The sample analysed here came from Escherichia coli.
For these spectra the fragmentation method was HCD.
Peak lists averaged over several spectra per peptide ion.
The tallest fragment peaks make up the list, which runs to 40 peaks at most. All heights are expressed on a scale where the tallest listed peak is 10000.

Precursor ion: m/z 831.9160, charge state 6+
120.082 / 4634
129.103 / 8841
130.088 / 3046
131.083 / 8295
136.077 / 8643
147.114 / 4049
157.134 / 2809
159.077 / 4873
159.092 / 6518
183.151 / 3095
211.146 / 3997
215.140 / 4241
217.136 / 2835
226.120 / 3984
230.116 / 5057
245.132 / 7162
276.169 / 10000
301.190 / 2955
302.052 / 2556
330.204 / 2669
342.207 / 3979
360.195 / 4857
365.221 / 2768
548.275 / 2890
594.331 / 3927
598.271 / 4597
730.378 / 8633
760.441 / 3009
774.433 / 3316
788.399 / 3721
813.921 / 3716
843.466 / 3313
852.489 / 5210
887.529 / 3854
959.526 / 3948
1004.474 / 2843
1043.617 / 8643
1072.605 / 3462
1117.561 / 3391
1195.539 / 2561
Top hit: SASAFNTDKLLWLNHHYIN[Deamidated]ALPPEYVATHLQWHIEQENIDTR, probability 20%; alternatively SASAFNTDKLLWLN[Deamidated]HHYINALPPEYVATHLQWHIEQENIDTR, probability 20%; alternatively SASAFN[Deamidated]TDKLLWLNHHYINALPPEYVATHLQWHIEQENIDTR, probability 20%
Annotation, assuming the first: y_2 at 276.169; imm. Y at 136.077; a_2 at 131.083; imm. W at 159.092; int ASA at 230.116; b_2 at 159.077; imm. F at 120.082; y_9 at 1117.561; y_8 at 1004.474